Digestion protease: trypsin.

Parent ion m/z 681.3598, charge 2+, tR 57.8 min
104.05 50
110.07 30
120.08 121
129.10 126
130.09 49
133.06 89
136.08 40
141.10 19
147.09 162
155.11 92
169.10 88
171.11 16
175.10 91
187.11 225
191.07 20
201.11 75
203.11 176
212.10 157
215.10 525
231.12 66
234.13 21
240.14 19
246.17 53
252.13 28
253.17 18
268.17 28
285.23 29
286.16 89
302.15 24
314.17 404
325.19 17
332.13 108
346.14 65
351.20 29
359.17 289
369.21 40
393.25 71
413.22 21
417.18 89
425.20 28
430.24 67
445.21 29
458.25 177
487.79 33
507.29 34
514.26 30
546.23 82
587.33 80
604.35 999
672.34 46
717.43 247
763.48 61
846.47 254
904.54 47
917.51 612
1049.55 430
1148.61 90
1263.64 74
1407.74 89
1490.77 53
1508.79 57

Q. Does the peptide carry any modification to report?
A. No.

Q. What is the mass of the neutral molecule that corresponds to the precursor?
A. (m/z − 1.00728) × 2 = 1360.705 Da.

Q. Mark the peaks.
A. 104.05 is M immonium; 120.08 is F immonium; 129.10 is y1-H2O; 187.11 is a2; 212.10 is internal PN; 215.10 is b2; 231.12 is internal VM; 302.15 is internal VMA; 314.17 is b3; 325.19 is internal IPN; 332.13 is internal MAE; 346.14 is internal DVM; 359.17 is internal PNF; 393.25 is y3; 445.21 is b4; 507.29 is y4; 587.33 is y5-NH3; 604.35 is y5; 717.43 is y6; 846.47 is y7; 917.51 is y8

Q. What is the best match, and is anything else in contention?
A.
1. VDVMAEIPNFVK (secure, 99%)

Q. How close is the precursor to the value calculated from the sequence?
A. The mass error is -0.8 ppm, as the calculated m/z is 681.3603.

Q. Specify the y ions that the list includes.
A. y3, y4, y5, y6, y7 and y8.

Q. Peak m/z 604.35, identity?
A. The annotation at m/z 604.35 is y5, which stands for the last 5 residues (PNFVK), charge 1+.